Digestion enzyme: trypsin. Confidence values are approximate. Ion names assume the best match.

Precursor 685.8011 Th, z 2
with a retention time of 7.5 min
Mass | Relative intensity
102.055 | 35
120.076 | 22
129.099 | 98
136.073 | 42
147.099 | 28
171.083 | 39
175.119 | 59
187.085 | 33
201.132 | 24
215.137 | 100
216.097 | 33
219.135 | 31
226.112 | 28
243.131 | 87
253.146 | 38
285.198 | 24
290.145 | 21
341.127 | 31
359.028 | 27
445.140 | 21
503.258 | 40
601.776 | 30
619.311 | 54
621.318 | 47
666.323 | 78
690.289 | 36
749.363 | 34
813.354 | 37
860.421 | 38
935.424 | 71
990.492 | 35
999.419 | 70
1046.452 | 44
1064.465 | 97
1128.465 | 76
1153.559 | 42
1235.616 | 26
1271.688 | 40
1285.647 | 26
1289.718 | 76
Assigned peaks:
mz,ion
175.12,y1 +R
290.15,y2 +D
503.26,y4 +NV
666.32,y5 +Y
813.35,y6 +M[Oxidation]
999.42,y8 +GE
1128.47,y9 +E
243.13,b2 +LE
749.36,y6-CH4SO
935.42,y8-CH4SO
1064.47,y9-CH4SO
215.14,a2
102.06,imm. E
136.07,imm. Y
Peptide call: LEEGEM[Oxidation]YNVDR 0.99
PTMs: oxidation on M6; Formula: C56H87N15O23S; Calculated monoisotopic mass: 1369.5820 Da; Error: +4.1 ppm; Matched intensity: 47%; Bonds covered: 7 of 10; Order taken from the database: L1-E2, G4-E5, N8-V9